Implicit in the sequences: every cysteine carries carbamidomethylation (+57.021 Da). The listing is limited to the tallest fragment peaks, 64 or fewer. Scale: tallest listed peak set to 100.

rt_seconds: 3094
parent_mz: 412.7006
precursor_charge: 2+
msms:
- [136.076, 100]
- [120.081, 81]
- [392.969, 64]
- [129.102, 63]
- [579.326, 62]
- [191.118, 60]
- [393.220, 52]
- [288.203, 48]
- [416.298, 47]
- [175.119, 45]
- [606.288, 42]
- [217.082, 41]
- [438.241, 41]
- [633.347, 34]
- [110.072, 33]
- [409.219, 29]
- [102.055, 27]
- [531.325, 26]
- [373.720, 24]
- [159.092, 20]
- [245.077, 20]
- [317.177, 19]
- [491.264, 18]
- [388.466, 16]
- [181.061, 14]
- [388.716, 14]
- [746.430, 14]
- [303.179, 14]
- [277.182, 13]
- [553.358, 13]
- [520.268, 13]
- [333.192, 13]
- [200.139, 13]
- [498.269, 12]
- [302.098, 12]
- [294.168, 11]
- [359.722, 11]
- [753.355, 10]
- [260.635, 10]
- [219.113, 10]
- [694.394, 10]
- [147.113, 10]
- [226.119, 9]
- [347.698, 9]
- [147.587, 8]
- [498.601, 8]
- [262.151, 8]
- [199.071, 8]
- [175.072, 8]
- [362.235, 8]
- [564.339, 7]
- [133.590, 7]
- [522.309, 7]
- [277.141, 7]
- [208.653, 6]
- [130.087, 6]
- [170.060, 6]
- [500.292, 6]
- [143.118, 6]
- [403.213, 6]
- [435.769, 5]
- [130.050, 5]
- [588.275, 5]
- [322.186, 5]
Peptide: AFDGTWK (99%)
Modified residues: none; Chemical formula: C39H53N9O11; Theoretical neutral mass: 823.3865 Da; Explained intensity: 25%; Cleavages seen: 5 of 6; Species: Mus musculus
Fragment annotation: 120.08 (F immonium), 129.10 (y1-H2O), 191.12 (a2), 606.29 (y5), 159.09 (W immonium), 491.26 (y4), 333.19 (y2), 753.36 (y6), 219.11 (b2), 147.11 (y1), 130.09 (y1-NH3), 588.28 (y5-H2O)

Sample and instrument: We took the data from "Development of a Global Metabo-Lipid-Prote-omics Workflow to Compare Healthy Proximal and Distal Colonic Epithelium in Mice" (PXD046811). Source species: Mus musculus. Sample details: genotype: wild type; health: healthy. Protein digestion was performed with trypsin. Precursors were fragmented using HCD; instrument: Q Exactive HF-X.